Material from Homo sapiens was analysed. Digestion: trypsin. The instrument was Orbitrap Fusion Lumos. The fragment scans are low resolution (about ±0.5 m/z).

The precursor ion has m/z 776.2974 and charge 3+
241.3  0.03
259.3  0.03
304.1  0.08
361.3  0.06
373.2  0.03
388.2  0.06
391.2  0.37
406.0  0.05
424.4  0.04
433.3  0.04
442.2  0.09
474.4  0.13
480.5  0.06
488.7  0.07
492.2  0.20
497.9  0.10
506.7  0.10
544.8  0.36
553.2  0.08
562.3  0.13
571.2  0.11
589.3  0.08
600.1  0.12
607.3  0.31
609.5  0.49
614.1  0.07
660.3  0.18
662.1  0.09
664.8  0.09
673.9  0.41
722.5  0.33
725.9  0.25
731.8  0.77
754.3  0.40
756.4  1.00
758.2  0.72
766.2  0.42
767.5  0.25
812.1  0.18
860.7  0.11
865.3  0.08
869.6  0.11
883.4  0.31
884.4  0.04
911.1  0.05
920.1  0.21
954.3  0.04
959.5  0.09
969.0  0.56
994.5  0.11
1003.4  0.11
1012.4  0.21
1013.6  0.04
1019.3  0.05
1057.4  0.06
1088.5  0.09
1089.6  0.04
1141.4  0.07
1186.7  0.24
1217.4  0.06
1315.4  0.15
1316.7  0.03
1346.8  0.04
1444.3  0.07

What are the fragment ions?
391.2 = y3, 492.2 = y4, 607.3 = y5, 754.3 = y6, 883.4 = y7, 442.2 = y7²⁺, 1012.4 = y8, 506.7 = y8²⁺, 1141.4 = y9, 571.2 = y9²⁺, 361.3 = b1, 474.4 = b2, 660.3 = b4, 388.2 = b5²⁺, 1057.4 = b7, 1315.4 = b9, 722.5 = b10²⁺, 860.7 = b12²⁺, 969.0 = b14²⁺, 373.2 = y3-H2O, 589.3 = y5-H2O, 865.3 = y7-H2O, 497.9 = y8-H2O²⁺, 562.3 = y9-H2O²⁺, 959.5 = b7-H3PO4, 1088.5 = b8-H3PO4, 544.8 = b8-H3PO4²⁺, 1217.4 = b9-H3PO4, 609.5 = b9-H3PO4²⁺, 673.9 = b10-H3PO4²⁺, 812.1 = b12-H3PO4²⁺, 869.6 = b13-H3PO4²⁺, 920.1 = b14-H3PO4²⁺, 1003.4 = b15-H2O²⁺, 884.4 = y7+i, 1013.6 = y8+i, 1089.6 = b8-H3PO4+i

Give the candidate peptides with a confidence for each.
[TMT6plex]-MLGEDS[Phospho]DEEEEM[Oxidation]DTSER [secure, 99%]

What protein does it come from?
Kanadaptin (SLC4A1AP, Q9BWU0), residues 253 to 269.

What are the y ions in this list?
y3, y4, y5, y6, y7, y8 and y9.

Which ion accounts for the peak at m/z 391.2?
Peak at m/z 391.2, assigned y3: the last 3 residues (SER), charge 1+.

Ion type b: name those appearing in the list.
b1, b2, b4, b5, b7, b9, b10, b12 and b14.